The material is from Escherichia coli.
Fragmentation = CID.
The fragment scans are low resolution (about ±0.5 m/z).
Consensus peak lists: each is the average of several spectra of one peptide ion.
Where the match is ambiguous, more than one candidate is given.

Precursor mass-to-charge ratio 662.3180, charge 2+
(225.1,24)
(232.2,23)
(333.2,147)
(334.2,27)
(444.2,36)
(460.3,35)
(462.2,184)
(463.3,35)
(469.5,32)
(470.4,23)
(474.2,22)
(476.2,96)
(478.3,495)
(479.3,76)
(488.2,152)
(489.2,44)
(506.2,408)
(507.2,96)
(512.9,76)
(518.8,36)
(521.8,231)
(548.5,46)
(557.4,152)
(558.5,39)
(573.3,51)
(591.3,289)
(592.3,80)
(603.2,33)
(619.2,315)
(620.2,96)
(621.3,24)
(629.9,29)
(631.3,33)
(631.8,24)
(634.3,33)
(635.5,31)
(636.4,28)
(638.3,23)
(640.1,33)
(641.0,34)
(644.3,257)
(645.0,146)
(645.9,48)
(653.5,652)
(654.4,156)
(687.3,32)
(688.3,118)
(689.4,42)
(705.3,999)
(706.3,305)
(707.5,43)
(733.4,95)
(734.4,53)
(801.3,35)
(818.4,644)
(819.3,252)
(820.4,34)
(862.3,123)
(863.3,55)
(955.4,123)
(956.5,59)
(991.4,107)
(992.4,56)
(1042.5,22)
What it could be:
1. Q[-17.0265]VASHINEETGR: almost certain, 99%
Molecular formula: C54H86N18O21; Calculated mass: 1322.6215 Da; Protein match: Uncharacterized oxidoreductase YciK (yciK, P31808); Protein positions: 51-62; Organism: Escherichia coli
Assigned peaks: 232.2: y2, 333.2: y3, 444.2: y4-H2O, 462.2: y4, 463.3: y4 iso1, 478.3: y8++, 488.2: b5-H2O, 506.2: b5, 507.2: b5 iso1, 521.8: y9++, 557.4: y10++, 573.3: y5-H2O, 591.3: y5, 592.3: y5 iso1, 619.2: b6, 620.2: b6 iso1, 653.5: precursor-H2O++, 687.3: y6-H2O, 688.3: y6-NH3, 689.4: y6-NH3 iso1, 705.3: y6, 706.3: y6 iso1, 733.4: b7, 734.4: b7 iso1, 801.3: y7-NH3, 818.4: y7, 819.3: y7 iso1, 862.3: b8, 863.3: b8 iso1, 955.4: y8, 956.5: y8 iso1, 991.4: b9, 992.4: b9 iso1, 1042.5: y9